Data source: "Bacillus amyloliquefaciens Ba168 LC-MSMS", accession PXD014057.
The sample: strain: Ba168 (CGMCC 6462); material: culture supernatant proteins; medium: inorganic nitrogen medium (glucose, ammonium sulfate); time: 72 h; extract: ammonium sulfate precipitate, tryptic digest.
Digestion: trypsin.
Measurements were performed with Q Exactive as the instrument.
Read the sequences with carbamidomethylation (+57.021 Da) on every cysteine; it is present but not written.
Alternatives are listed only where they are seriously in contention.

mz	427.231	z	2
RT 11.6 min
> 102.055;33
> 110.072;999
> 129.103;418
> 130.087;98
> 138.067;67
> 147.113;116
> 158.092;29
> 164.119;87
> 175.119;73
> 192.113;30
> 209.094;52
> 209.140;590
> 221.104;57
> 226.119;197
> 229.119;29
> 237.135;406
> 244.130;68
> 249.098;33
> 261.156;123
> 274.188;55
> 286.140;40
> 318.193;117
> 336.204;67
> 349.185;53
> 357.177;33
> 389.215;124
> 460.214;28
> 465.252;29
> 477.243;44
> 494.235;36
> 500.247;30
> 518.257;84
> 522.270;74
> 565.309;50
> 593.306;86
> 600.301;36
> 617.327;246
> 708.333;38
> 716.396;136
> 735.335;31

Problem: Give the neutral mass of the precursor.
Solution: The neutral mass is 852.447 Da, from (m/z − 1.00728) × 2.

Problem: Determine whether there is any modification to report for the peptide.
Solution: No modification to report.

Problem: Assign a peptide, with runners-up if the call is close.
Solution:
  HVVEGANK, 0.99

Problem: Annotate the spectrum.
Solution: 102.055 [immonium E], 110.072 [immonium H], 129.103 [y1-H2O], 130.087 [y1-NH3], 147.113 [y1], 209.140 [a2], 229.119 [VE internal], 237.135 [b2], 244.130 [y2-NH3], 261.156 [y2], 286.140 [VEG internal], 318.193 [b3-H2O], 336.204 [b3], 357.177 [VEGA internal], 389.215 [y4], 465.252 [b4], 500.247 [y5-H2O], 518.257 [y5], 522.270 [b5], 565.309 [a6], 593.306 [b6], 600.301 [y6-NH3], 617.327 [y6], 716.396 [y7]